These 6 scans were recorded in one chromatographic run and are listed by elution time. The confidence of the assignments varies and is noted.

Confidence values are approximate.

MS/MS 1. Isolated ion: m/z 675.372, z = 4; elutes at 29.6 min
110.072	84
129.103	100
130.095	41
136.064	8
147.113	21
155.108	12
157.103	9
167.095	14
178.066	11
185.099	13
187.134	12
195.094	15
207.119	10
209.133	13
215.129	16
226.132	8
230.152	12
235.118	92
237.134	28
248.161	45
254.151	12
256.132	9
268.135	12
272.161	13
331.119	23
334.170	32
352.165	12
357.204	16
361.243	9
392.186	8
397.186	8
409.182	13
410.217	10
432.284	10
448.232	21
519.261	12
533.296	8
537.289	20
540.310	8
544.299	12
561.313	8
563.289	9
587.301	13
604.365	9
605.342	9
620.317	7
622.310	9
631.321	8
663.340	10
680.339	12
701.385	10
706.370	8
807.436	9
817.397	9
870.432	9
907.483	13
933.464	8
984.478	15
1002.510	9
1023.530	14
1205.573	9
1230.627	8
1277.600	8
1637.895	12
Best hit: TKPHVNIGTIGHVDHGKTTTTAAITK - weak, 60%
Precursor neutral mass: 2697.459 Da
Annotated peaks: 110.072 (immonium H); 129.103 (y1-H2O+); 147.113 (y1+); 230.152 (b2+); 248.161 (y2+); 361.243 (y3+); 432.284 (y4+); 604.365 (y6+)

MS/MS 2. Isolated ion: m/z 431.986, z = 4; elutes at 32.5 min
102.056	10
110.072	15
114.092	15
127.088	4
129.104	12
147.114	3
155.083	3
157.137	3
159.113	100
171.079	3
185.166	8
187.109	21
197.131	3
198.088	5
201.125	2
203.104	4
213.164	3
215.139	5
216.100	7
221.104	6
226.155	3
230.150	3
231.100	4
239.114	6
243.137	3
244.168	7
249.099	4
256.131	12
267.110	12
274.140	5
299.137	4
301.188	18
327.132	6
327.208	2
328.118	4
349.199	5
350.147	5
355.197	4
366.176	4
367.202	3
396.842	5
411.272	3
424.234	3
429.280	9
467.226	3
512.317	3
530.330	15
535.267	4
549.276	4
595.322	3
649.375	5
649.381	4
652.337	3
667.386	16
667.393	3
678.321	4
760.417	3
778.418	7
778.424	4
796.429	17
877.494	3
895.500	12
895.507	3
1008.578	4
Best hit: EGKIDPVIGRDQEIR - weak, 50%
Precursor neutral mass: 1723.915 Da
Annotated peaks: 102.056 (a1+)

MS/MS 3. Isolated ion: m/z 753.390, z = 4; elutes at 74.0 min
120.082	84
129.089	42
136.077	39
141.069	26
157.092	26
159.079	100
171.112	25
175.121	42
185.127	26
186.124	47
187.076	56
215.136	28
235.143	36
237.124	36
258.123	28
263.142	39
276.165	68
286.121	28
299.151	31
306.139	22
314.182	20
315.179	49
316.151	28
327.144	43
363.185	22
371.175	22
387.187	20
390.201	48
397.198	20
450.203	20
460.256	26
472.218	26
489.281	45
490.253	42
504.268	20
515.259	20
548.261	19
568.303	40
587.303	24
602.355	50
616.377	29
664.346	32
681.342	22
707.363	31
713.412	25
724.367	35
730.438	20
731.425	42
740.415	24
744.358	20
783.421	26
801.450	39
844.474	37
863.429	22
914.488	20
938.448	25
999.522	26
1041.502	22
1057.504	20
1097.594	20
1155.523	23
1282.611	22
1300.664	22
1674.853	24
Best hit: FGTQEAGALRVNHDLTQEEIAQLVGASR - weak, 60%
Precursor neutral mass: 3009.531 Da
Annotated peaks: 120.082 (immonium F); 175.121 (y1+); 306.139 (b3+); 315.179 (y3-H2O+); 390.201 (y4+); 489.281 (y5+); 602.355 (y6+); 801.450 (y8+); 1300.664 (y12+)

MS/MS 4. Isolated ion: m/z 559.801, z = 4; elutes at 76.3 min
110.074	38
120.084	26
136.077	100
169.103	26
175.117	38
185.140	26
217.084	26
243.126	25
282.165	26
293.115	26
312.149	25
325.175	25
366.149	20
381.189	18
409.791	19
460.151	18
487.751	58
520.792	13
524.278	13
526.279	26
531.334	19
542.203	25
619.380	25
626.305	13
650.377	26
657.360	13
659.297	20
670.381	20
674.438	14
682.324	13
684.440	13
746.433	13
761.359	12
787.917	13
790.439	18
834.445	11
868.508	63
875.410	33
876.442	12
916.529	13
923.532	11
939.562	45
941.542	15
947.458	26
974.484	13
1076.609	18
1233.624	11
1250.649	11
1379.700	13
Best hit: YEGIIPALESSHAFAYALKR - moderate, 65%
Precursor neutral mass: 2235.175 Da
Annotated peaks: 110.074 (immonium H); 136.077 (immonium Y); 175.117 (y1+); 293.115 (b2+); 868.508 (y7+); 1076.609 (y9+); 1233.624 (y11-NH3+); 1250.649 (y11+); 1379.700 (y12+)

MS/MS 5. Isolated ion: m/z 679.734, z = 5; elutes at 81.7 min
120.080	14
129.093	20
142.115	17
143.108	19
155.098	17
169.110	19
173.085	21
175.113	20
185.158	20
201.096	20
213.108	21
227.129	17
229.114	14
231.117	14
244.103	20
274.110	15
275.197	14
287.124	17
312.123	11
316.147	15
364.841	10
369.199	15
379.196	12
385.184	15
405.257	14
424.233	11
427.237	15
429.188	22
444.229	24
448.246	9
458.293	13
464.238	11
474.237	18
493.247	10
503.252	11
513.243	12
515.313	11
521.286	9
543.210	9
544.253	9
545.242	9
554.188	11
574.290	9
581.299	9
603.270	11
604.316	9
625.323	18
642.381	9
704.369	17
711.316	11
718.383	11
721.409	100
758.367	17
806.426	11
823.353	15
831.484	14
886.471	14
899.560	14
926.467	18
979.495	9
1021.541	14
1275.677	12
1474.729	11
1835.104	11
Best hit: AEASDVANAVLDGADAVMLSGETSVGKDPHNVVR - weak, 60%
Precursor neutral mass: 3393.634 Da
Annotated peaks: 704.369 (y20+++); 721.409 (y6+); 1021.541 (y9+)

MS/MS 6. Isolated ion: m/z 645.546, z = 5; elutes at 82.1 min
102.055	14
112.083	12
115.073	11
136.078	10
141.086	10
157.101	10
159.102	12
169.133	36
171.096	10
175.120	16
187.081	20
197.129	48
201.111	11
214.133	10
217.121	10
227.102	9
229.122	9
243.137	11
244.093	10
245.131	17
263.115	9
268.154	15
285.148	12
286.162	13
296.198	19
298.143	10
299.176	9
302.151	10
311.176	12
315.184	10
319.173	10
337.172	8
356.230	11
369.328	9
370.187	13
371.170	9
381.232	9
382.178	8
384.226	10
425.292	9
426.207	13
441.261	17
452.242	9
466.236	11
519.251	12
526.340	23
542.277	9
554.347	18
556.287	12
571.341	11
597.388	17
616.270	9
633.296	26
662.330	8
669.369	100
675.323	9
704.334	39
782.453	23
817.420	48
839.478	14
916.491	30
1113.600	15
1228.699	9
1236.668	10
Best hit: GRAVGIDLGTTNSVVSVLEGGEPVVIANAEGSR - strong, 90%
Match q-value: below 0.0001 | Precursor neutral mass: 3222.694 Da
Annotated peaks: 102.055 (immonium E); 175.120 (y1+); 214.133 (b2+); 244.093 (int(EGG)); 296.198 (int(PVV)); 299.176 (int(IAN)); 302.151 (y3-NH3+); 319.173 (y3+); 441.261 (b5+); 519.251 (y5+); 554.347 (b6+); 616.270 (y6-NH3+); 633.296 (y6+); 669.369 (b7+); 704.334 (y7+); 782.453 (b8+); 817.420 (y8+); 839.478 (b9+); 916.491 (y9+)

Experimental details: Species of origin: Corynebacterium glutamicum ATCC 13032. The digesting enzyme was trypsin. Spectra from TripleTOF 6600.